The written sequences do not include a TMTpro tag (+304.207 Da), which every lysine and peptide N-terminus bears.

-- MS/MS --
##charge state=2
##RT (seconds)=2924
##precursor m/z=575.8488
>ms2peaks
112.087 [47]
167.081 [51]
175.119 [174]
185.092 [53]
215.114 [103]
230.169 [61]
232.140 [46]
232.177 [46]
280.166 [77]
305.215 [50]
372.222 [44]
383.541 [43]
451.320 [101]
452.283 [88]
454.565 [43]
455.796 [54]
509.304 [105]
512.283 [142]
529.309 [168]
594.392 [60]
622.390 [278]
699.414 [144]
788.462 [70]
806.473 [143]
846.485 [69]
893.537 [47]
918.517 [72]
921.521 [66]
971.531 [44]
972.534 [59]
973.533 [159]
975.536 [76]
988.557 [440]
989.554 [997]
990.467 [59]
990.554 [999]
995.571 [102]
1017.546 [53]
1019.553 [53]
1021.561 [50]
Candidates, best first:
* FGLPSIGR (high, 99%)
Chemical formula: C47[13C]7H88N12[15N]2O13
Calculated monoisotopic mass: 1149.6831 Da
Mass error: -0.0 ppm
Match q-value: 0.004
Protein: Propionyl-CoA carboxylase alpha chain, mitochondrial (Pcca, Q91ZA3)
Protein positions: 405-412
Taxon: Mus musculus
Neutral mass: 1149.683 Da
Peptide ends: one end was not made by the enzyme
Stretches of unproven order: P4-S5
Fragment assignments: 175.12 (y1 +R), 232.14 (y2 +G), 529.31 (y5 +PSI), 699.41 (y7 +GL), 452.28 (b1 +F), 509.30 (b2 +G), 622.39 (b3 +L), 806.47 (b5 +PS), 215.11 (y2-NH3), 512.28 (y5-NH3), 788.46 (b5-H2O), 594.39 (a3), 112.09 (R-NH3 immonium), 305.22 (tag ion)

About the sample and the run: The sample was taken from Mus musculus. Sample details: extract: streptavidin-enriched biotinylated proteins; fraction: fraction 2. The enzyme used for digestion was trypsin. Fragmentation | HCD.